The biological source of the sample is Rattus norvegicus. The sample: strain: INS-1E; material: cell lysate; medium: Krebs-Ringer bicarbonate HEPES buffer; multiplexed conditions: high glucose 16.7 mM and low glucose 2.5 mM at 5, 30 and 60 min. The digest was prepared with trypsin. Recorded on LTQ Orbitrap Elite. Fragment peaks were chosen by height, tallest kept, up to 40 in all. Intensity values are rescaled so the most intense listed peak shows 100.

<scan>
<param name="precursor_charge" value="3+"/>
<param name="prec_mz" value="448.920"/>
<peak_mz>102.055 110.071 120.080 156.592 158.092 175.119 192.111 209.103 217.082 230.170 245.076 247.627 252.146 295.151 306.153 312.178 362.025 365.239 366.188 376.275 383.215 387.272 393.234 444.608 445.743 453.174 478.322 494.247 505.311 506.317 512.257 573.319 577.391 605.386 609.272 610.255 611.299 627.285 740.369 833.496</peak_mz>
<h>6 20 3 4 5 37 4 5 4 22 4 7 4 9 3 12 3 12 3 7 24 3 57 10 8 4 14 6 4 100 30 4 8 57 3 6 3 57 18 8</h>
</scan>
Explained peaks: 506.317 = b2; 393.234 = b1; 605.386 = b3; 627.285 = y5; 175.119 = y1; 512.257 = y4; 383.215 = y3; 230.170 = whole tag; 110.071 = imm(H); 740.369 = y6; 478.322 = a2; 312.178 = y2; 365.239 = a1; 295.151 = y2-NH3; 577.391 = a3; 833.496 = b5; 247.627 = y4-H2O 2+; 494.247 = y4-H2O; 610.255 = y5-NH3; 102.055 = imm(E); 158.092 = y1-NH3; 209.103 = int(AH); 453.174 = int(DEAH); 217.082 = int(DE-CO); 245.076 = int(DE); 156.592 = y2 2+; 192.111 = y3 2+; 609.272 = y5-H2O; 366.188 = y3-NH3
Peptide: [+229.1629]-YLVIDEAHR [99%]
Formula: C58[13C]4H98N15[15N]O17; Monoisotopic mass: 1343.7400 Da; Share of listed intensity explained: 91%; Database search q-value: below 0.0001; Measured neutral mass: 1343.738 Da; Stretches of unproven order: none